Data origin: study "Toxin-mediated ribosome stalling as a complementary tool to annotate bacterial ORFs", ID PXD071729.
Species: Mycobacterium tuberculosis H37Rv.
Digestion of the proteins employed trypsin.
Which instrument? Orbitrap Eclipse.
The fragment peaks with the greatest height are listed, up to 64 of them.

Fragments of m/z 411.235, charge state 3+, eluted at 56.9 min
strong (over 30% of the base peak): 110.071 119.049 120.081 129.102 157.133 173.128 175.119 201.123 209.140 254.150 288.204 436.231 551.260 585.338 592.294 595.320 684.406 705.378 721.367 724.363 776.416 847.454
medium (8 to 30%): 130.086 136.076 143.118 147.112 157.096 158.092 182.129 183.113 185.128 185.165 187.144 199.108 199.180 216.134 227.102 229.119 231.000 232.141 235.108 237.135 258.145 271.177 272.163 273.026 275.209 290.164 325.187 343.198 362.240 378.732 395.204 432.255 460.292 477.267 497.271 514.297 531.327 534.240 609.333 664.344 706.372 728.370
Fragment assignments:
  147.112 y1
  275.209 y2
  362.240 y3
  477.267 y4
  592.294 y5
  705.378 y6
  776.416 y7
  847.454 y8
  185.128 b2
  272.163 b3
  129.102 y1-H2O
  130.086 y1-NH3
  254.150 b3-H2O
  157.133 a2
  343.198 int(ASLA)
ID: IASLAALDDSKK (0.99)
Monoisotopic mass: 1230.6820 Da
Bonds covered: 10 of 11
Measured neutral mass: 1230.683 Da
Order taken from the database: I1-A2